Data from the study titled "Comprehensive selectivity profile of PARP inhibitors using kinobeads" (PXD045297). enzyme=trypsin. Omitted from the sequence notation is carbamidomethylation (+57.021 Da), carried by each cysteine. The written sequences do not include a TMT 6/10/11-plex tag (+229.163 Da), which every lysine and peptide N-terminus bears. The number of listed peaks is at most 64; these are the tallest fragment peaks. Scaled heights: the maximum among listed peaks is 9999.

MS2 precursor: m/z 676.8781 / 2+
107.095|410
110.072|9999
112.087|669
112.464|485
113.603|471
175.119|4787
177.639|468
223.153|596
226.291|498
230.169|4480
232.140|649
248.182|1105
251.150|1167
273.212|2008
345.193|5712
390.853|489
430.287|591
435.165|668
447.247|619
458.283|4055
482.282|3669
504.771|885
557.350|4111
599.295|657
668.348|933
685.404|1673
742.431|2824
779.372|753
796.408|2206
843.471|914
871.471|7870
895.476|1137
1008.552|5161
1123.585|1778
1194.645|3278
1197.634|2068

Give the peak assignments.
* 175.12 = y1 +R
* 232.14 = y2 +G
* 482.28 = y4 +HL
* 668.35 = y6 +GE
* 796.41 = y7 +Q
* 895.48 = y8 +V
* 1008.55 = y9 +L
* 345.19 = b1 +D
* 458.28 = b2 +L
* 557.35 = b3 +V
* 685.40 = b4 +Q
* 742.43 = b5 +G
* 871.47 = b6 +E
* 504.77 = b7++ +H
* 779.37 = y7-NH3
* 430.29 = a2
* 223.15 = int HL-CO
* 251.15 = int HL
* 110.07 = H immonium
* 112.09 = R-NH3 immonium
* 230.17 = whole tag

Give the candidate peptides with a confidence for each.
{"DLVQGEHLGR": 0.99}

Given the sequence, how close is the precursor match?
theoretical_mz=676.8778; error=+0.4 ppm.

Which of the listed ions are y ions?
y1, y2, y4, y6, y7, y8 and y9.

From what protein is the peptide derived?
Tyrosine-protein kinase JAK1 (JAK1, P23458), residues 582 to 591.